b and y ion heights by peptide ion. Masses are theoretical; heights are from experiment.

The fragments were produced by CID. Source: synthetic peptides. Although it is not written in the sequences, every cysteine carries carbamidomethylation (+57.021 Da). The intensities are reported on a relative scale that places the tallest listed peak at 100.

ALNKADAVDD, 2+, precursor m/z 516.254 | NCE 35
783.44/100 "b8"
449.74/65 "b9 2+"
249.07/45 "y2"
847.38/25 "y8"
684.37/18 "b7"
613.33/11 "b6"
898.46/10 "b9"
185.13/8 "b2"
498.30/7 "b5"
348.14/6 "y3"
392.22/6 "b8 2+"
419.18/6 "y4"
427.27/4 "b4"
605.24/4 "y6"
733.34/4 "y7"
249.66/3 "b5 2+"
480.74/3 "y9 2+"
299.17/2 "b3"
534.20/2 "y5"

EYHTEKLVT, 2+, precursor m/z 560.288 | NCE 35
500.76/100 "b8 2+"
451.22/10 "b7 2+"
901.44/9 "b7"
788.36/7 "b6"
1000.51/7 "b8"
531.22/6 "b4"
230.66/5 "y4 2+"
589.36/5 "y5"
660.26/4 "b5"
414.23/3 "y7 2+"
460.31/3 "y4"
219.13/2 "y2"
394.68/1 "b6 2+"
430.17/1 "b3"
495.77/1 "y8 2+"

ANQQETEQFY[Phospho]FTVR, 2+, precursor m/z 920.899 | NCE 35
912.40/100 "y6"
1270.55/99 "y9"
765.33/97 "y5"
522.30/77 "y4"
1169.50/39 "y8"
1319.49/33 "b10"
1399.59/33 "y10"
571.25/25 "b5"
375.24/24 "y3"
828.36/24 "y12 2+"
1076.46/24 "b9"
1040.46/20 "y7"
801.34/18 "b7"
1466.56/13 "b11"
885.38/12 "y13 2+"
442.20/11 "b4"
672.29/10 "b6"
764.33/10 "y11 2+"
314.15/7 "b3"
635.78/6 "y9 2+"
1666.68/6 "b13"
274.19/4 "y2"
929.40/4 "b8"
1527.65/4 "y11"
1567.61/4 "b12"
520.73/3 "y7 2+"
700.30/2 "y10 2+"